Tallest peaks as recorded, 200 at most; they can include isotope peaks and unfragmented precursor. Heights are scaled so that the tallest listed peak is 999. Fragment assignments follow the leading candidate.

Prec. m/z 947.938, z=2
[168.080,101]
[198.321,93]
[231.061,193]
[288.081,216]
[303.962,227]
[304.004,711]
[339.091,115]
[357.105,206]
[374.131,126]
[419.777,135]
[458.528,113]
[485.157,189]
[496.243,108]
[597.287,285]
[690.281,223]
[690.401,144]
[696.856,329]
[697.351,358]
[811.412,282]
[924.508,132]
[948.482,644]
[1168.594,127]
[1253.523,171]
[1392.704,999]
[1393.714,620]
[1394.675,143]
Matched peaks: 496.243 = y4, 597.287 = y5 +T, 811.412 = y7 +TI, 924.508 = y8 +I, 1392.704 = y12, 696.856 = y12++, 231.061 = b2 +DD, 288.081 = b3 +G, 357.105 = b4-H2O, 485.157 = b5-H2O, 697.351 = y12++ iso1, 1393.714 = y12 iso1
What it could be: {"DDGSQPQDQITITGYEK": 0.90}
Molecular formula: C79H123N21O33 | Monoisotopic mass: 1893.8592 Da | Matched intensity: 56% | Bonds covered: 7 of 16 | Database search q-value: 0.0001 | Observed mass: 1893.861 Da

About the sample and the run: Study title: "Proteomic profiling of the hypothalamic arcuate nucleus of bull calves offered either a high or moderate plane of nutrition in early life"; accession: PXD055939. The sample analysed here came from Bos taurus. The sample: material: hypothalamic arcuate nucleus. Protease: trypsin. Tandem mass spectra were obtained on Q Exactive HF by means of HCD fragmentation.